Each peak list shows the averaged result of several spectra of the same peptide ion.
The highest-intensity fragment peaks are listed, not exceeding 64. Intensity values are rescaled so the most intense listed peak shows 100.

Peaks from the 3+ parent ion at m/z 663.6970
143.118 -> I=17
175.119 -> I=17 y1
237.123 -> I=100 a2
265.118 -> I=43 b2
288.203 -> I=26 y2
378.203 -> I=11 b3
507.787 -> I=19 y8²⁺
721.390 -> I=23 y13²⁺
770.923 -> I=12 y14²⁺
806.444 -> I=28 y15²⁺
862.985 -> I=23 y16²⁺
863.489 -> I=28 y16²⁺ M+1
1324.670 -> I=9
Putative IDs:
  TYLAVAAAVDALERQEIR (90%)
Modified residues: none; Elemental formula: C87H145N25O28; Calculated mass: 1988.0691 Da; Intensity explained: 93%; Cleavages seen: 7 of 17; Residues whose order the peaks leave open: T1-Y2, A6-D10, A11-E16

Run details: Sample from Escherichia coli. Fragmentation = HCD.